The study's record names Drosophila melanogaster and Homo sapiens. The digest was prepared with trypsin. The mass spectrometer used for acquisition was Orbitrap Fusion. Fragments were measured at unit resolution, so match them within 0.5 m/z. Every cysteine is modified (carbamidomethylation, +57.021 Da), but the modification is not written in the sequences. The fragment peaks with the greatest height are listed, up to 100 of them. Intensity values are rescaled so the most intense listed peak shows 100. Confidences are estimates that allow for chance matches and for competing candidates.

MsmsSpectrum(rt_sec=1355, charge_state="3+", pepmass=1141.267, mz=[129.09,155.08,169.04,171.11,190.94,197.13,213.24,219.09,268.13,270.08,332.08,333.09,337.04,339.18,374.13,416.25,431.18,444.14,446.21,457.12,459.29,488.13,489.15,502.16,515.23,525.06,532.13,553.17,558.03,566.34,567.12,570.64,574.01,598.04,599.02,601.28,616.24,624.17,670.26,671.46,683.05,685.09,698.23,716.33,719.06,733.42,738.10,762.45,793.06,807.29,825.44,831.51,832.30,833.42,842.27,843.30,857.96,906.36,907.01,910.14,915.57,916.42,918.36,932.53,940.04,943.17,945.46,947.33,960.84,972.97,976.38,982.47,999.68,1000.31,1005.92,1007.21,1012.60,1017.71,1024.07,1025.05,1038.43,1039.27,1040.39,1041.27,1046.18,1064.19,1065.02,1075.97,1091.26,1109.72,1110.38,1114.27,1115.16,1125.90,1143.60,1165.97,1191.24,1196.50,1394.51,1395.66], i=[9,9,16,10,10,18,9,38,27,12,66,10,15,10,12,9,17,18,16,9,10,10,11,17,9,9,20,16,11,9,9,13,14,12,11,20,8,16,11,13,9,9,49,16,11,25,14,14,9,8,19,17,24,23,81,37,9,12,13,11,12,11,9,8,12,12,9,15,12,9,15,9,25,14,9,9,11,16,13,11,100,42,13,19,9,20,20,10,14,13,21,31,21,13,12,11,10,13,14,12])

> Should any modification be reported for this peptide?
No modification to report.

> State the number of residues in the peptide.
Residue count: 35.

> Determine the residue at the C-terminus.
K, that is, lysine.

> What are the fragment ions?
- a2, 190.94
- b2, 219.09
- b3, 332.08
- y4, 374.13
- b4, 431.18
- y5, 488.13
- b5, 532.13
- b6-H2O, 601.28
- y6, 616.24
- y14++, 698.23
- y17++, 831.51
- y8, 842.27
- y8 13C, 843.30
- y19++, 915.57
- y21++, 999.68
- y10, 1038.43
- y10 13C, 1039.27
- y23++, 1114.27
- y12, 1196.50
- y14, 1394.51
- y14 13C, 1395.66

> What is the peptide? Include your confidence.
SMIVTSSSTSTITKPAPAPVAPTSAPVPEQNGVAK, 99%

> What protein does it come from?
Ensconsin, isoform F (ens, A8JNK1, Drosophila melanogaster), residues 752 to 786 (not unique: other genes encoding it, 1).

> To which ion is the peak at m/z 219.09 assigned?
m/z: 219.09 | Ion: b2 | Description: the first 2 residues (SM), charge 1+